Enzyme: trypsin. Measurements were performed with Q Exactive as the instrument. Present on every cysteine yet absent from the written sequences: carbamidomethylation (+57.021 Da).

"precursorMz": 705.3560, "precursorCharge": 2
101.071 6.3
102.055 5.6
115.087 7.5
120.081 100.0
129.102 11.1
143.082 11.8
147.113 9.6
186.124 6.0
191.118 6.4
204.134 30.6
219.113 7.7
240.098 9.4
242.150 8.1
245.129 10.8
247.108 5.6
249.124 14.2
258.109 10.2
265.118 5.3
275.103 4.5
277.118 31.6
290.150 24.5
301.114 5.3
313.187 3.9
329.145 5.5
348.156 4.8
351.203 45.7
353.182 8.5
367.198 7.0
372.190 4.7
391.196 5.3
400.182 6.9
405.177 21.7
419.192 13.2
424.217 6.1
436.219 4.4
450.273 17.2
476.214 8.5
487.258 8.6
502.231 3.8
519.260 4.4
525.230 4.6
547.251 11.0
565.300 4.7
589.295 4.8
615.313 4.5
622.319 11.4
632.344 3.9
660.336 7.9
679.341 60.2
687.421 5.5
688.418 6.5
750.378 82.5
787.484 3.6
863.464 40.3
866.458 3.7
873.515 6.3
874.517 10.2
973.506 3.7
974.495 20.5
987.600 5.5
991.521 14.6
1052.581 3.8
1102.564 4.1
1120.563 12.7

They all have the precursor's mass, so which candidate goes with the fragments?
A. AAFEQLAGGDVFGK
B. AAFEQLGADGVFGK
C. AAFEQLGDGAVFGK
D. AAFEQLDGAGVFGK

A

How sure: 99%
Ions assigned: 147.113 [y1], 204.134 [y2], 351.203 [y3], 450.273 [y4], 565.300 [y5], 622.319 [y6], 679.341 [y7], 750.378 [y8], 863.464 [y9], 991.521 [y10], 1120.563 [y11], 143.082 [b2], 290.150 [b3], 419.192 [b4], 547.251 [b5], 660.336 [b6], 129.102 [y1-H2O], 186.124 [y2-H2O], 973.506 [y10-H2O], 974.495 [y10-NH3], 487.258 [y10-H2O^2], 115.087 [a2], 391.196 [a4], 519.260 [a5], 632.344 [a6], 191.118 [internal-AF-CO], 219.113 [internal-AF], 240.098 [internal-EQ-H2O], 242.150 [internal-QL], 249.124 [internal-FE-CO], 258.109 [internal-EQ], 277.118 [internal-FE], 301.114 [internal-AGGD], 313.187 [internal-QLA], 329.145 [internal-GGDV], 348.156 [internal-AFE], 405.177 [internal-FEQ], 476.214 [internal-AFEQ], 101.071 [immonium Q], 102.055 [immonium E], 120.081 [immonium F]